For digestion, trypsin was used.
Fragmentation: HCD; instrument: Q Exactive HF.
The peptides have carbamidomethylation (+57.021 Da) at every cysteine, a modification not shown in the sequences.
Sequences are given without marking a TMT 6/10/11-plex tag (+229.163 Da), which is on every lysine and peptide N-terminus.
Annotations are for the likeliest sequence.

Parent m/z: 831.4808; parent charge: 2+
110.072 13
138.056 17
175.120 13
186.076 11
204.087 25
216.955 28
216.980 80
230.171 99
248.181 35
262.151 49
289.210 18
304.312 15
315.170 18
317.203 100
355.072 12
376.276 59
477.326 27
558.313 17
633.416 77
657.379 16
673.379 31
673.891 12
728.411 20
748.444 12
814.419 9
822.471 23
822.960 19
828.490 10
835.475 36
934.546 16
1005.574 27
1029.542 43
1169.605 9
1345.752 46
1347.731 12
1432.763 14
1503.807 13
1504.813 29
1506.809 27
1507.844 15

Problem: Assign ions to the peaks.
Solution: whole tag = 230.171; a1 = 289.210; internal GSVA = 315.170; b1 = 317.203; y1 = 376.276; y2 = 477.326; b4 = 558.313; y4 = 633.416; b5 = 657.379; y12 2+ = 673.379; b6 = 728.411; y5 = 748.444; precursor-H2O 2+ = 822.471; precursor-NH3 2+ = 822.960; y6 = 835.475; y7 = 934.546; y8 = 1005.574; b9 = 1029.542; y12 = 1345.752

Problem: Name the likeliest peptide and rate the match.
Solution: SPGSVAVSN(deam)GVTK
Confidence: 0.99

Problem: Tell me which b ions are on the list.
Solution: b1, b4, b5, b6 and b9.